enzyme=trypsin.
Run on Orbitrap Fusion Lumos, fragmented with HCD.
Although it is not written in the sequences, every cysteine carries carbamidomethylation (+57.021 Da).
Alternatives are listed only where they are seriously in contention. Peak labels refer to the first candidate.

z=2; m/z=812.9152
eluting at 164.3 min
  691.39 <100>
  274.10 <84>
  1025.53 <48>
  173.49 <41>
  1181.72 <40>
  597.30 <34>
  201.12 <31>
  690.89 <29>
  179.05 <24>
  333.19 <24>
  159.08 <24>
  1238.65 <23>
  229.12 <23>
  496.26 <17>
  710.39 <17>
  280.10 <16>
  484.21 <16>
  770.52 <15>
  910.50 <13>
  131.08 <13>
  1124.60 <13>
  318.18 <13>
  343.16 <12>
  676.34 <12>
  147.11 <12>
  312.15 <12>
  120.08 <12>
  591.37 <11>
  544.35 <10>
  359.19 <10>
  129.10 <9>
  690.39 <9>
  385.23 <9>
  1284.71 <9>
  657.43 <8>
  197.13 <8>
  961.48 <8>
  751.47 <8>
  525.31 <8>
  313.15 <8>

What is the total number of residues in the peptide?
14 residues long.

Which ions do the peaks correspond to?
y1 (147.11), y2 (333.19), y3 (496.26), y4 (597.30), y5 (710.39), y7 (910.50), y8 (1025.53), y9 (1124.60), y10 (1238.65), b2 (159.08), b3 (274.10), y1-H2O (129.10), b5-NH3 (484.21), a2 (131.08), int. SI (201.12), int. DL (229.12), int. DLN (343.16)

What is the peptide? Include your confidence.
1) SADLNVDSIITYWK, probability 99%

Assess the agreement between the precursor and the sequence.
Calculated m/z 812.9145 implies an error of +0.9 ppm.